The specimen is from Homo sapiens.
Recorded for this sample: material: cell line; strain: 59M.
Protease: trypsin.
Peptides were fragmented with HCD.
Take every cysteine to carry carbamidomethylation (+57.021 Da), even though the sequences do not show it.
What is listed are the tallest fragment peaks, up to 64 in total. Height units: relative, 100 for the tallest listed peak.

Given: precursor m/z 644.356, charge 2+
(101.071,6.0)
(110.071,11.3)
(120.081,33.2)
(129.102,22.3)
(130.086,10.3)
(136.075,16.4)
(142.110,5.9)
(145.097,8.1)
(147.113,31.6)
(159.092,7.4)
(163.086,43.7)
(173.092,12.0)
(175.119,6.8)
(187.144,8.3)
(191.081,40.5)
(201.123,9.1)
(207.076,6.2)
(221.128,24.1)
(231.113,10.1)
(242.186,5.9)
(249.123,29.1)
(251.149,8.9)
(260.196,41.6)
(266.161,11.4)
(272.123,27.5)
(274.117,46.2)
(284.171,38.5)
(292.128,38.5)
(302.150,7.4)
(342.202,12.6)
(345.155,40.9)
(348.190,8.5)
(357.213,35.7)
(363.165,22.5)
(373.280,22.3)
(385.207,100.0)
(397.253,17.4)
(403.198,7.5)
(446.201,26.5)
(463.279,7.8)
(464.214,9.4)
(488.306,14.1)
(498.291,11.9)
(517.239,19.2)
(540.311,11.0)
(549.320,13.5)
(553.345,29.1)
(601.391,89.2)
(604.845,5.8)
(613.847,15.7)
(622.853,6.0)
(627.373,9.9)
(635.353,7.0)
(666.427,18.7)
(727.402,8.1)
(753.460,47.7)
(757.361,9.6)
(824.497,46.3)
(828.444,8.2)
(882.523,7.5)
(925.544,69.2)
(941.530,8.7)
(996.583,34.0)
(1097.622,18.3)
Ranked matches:
  [+43.0058]-FTATASLGVIHK, probability 99%
Calculated monoisotopic mass: 1286.6983 Da
Source protein: 26S proteasome non-ATPase regulatory subunit 1 (PSMD1, Q99460)
Location: 402-413
Organism: Homo sapiens
Neutral mass: 1286.697 Da
Order not fixed by the main ion series: G8-V9
Peak annotations: 925.54 is y9, 753.46 is y7, 824.50 is y8, 274.12 is b2-H2O, 163.09 is a1, 345.16 is b3-H2O, 191.08 is b1, 292.13 is b2, 284.17 is y2, 357.21 is internal-SLGV, 996.58 is y10, 120.08 is immonium F, 147.11 is y1, 553.35 is y5, 446.20 is b4-H2O, 363.17 is b3, 129.10 is y1-H2O, 517.24 is b5-H2O, 666.43 is y6, 1097.62 is y11, 397.25 is y3, 549.32 is y11^2, 173.09 is internal-TA, 266.16 is y2-H2O, 110.07 is immonium H, 540.31 is y11-H2O^2, 130.09 is y1-NH3, 464.21 is b4, 201.12 is internal-SL, 251.15 is internal-IH, 145.10 is internal-TA-CO, 463.28 is y9^2, 635.35 is parent-H2O^2